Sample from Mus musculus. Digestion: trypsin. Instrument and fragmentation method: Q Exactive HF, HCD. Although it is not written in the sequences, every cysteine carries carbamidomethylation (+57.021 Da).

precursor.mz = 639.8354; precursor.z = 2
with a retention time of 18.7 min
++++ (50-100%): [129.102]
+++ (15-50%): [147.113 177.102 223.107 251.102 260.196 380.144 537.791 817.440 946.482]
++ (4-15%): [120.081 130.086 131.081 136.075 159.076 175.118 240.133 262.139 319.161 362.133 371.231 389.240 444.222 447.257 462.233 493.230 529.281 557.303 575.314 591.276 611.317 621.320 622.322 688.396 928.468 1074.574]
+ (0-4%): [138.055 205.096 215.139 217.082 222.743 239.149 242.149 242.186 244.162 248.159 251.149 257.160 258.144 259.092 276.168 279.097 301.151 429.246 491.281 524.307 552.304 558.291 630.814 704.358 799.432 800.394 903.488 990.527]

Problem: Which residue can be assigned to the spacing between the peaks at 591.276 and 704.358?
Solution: The gap is 113.082, which matches leucine or isoleucine (L/I), residue mass 113.084.

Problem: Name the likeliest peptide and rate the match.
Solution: {"GFKEEIQKGDK": "99%"}

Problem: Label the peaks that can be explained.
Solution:
* 120.081 = imm F
* 129.102 = y1-H2O
* 130.086 = y1-NH3
* 147.113 = y1
* 177.102 = a2
* 205.096 = b2
* 240.133 = internal KE-H2O
* 242.149 = internal IQ
* 257.160 = internal QK
* 258.144 = internal KE
* 259.092 = internal EE
* 262.139 = y2
* 276.168 = internal FK
* 301.151 = y3-H2O
* 319.161 = y3
* 429.246 = y4-H2O
* 444.222 = b4-H2O
* 447.257 = y4
* 462.233 = b4
* 529.281 = y9-NH3++
* 537.791 = y9++
* 557.303 = y5-H2O
* 558.291 = y5-NH3
* 575.314 = y5
* 591.276 = b5
* 688.396 = y6
* 704.358 = b6
* 799.432 = y7-H2O
* 817.440 = y7
* 928.468 = y8-H2O
* 946.482 = y8
* 1074.574 = y9

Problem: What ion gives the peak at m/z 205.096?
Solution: The signal at m/z 205.096 is annotated b2: the first 2 residues (GF), charge 1+.